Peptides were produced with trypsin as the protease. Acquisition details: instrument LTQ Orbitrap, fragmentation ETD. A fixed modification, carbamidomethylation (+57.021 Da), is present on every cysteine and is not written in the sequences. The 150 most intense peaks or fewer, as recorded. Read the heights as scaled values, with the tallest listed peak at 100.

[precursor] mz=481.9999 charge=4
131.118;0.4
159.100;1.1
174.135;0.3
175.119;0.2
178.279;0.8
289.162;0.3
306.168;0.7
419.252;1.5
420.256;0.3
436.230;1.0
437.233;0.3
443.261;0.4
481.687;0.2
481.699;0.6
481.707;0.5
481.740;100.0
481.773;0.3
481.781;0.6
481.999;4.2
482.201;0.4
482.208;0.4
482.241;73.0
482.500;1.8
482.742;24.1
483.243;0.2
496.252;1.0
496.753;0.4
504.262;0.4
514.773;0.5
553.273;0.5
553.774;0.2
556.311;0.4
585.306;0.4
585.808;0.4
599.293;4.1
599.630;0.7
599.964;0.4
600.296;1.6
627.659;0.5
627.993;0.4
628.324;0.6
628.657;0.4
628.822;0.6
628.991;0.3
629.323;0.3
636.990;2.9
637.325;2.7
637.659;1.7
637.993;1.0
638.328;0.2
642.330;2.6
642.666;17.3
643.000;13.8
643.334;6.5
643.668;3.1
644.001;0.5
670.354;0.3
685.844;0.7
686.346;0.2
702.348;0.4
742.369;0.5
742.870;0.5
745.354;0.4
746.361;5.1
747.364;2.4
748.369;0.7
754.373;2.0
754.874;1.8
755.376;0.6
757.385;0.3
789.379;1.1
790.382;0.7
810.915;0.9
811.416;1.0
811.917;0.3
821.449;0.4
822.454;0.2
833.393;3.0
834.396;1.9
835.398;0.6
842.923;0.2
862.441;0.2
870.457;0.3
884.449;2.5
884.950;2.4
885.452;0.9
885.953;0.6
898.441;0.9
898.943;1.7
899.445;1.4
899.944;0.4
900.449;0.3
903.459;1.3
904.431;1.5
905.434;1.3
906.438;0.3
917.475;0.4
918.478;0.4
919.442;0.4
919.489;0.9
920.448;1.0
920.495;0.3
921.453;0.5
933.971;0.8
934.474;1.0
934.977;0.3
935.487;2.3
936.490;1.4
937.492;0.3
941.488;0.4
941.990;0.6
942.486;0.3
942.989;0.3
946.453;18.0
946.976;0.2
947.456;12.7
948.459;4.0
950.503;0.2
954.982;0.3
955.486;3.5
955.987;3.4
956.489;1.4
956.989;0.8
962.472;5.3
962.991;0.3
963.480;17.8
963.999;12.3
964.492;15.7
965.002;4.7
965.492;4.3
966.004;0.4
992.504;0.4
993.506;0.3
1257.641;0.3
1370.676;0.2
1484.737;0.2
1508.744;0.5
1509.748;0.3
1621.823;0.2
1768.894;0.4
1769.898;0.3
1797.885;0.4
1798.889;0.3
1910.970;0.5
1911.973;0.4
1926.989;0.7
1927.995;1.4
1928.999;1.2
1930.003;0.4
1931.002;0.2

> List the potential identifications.
IQPSSPPPNHPSNHLFR [99%]

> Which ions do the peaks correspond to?
481.999 precursor^4+ | 599.293 z16^3+ | 642.330 precursor^3+ | 884.449 c16^2+ | 884.950 c16^2+ isotope | 754.373 c14^2+ | 754.874 c14^2+ isotope | 898.943 z16^2+ isotope | 419.252 z3 | 899.445 z16^2+ 2nd isotope | 159.100 z1 | 496.252 z8^2+ | 811.416 c15^2+ isotope | 810.915 c15^2+ | 898.441 z16^2+ | 885.452 c16^2+ 2nd isotope | 599.630 z16^3+ isotope | 685.844 c13^2+ | 306.168 z2 | 885.953 c16^2+ 3rd isotope | 755.376 c14^2+ 2nd isotope | 553.273 z9^2+ | 742.369 z13^2+ | 742.870 z13^2+ isotope | 556.311 z4 | 585.306 c11^2+ | 131.118 c1 | 599.964 z16^3+ 2nd isotope | 443.261 c4 | 992.504 z8+H | 585.808 c11^2+ isotope | 899.944 z16^2+ 3rd isotope | 496.753 z8^2+ isotope | 821.449 c8 | 870.457 y7 | 420.256 z3+H | 670.354 z5 | 757.385 z6 | 811.917 c15^2+ 2nd isotope | 962.991 precursor^2+ | 993.506 z8+H isotope | 822.454 c8 isotope | 1484.737 z13+H | 686.346 c13^2+ isotope | 1370.676 c13 | 553.774 z9^2+ isotope | 175.119 y1